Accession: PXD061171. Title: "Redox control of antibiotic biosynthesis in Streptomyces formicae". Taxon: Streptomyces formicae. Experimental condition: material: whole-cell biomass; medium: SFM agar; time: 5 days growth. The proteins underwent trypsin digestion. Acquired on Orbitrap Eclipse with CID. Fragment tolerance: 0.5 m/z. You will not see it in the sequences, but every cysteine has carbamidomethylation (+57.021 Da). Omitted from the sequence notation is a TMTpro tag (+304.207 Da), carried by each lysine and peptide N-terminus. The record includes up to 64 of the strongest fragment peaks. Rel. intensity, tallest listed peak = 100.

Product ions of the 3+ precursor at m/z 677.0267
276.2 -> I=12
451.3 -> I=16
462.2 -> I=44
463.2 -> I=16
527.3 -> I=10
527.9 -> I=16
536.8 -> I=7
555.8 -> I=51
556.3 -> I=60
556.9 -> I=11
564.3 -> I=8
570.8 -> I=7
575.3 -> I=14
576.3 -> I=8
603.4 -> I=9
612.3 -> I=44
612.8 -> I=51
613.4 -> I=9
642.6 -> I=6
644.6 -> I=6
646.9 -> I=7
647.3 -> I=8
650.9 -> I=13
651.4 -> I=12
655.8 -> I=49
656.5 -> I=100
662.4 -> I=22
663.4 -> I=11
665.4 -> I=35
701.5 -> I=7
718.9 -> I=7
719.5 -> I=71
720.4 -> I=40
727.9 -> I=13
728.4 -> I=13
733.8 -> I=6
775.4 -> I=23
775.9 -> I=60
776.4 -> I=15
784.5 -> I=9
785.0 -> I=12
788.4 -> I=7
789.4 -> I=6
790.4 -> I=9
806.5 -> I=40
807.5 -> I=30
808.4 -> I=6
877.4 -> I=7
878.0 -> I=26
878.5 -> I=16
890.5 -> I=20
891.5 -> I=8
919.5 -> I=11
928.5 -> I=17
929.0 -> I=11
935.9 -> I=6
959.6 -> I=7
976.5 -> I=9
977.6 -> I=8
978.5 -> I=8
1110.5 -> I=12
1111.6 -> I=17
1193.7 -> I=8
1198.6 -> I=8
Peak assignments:
| m/z | ion |
|---|---|
| 276.2 | y2 |
| 451.3 | y8-H2O++ |
| 462.2 | y3 |
| 463.2 | y3 iso1 |
| 556.3 | b8++ |
| 575.3 | y4 |
| 603.4 | b3 |
| 612.3 | b9++ |
| 646.9 | b10-H2O++ |
| 655.8 | b10++ |
| 662.4 | y5 |
| 663.4 | y5 iso1 |
| 701.5 | y6-H2O |
| 718.9 | b12-H2O++ |
| 719.5 | y6 |
| 720.4 | y6 iso1 |
| 727.9 | b12++ |
| 784.5 | b13++ |
| 788.4 | y7-H2O |
| 806.5 | y7 or y15++ |
| 877.4 | b14++ |
| 890.5 | b6 |
| 891.5 | b6 iso1 |
| 919.5 | y8 |
| 928.5 | b15++ |
| 959.6 | y9-NH3 |
| 976.5 | y9 |
| 1110.5 | b8 |
Peptide call: LANATDYGLSGSIWTR
Confidence: almost certain, 99%
Mods: only the fixed ones | Chemical formula: C84[13C]7H142N22[15N]2O28 | Monoisotopic mass: 2028.0601 Da | Explained intensity: 48% | Cleavages seen: 11 of 15 | Observed mass: 2028.058 Da | Residues the ladder does not order: L1-N3, A4-D6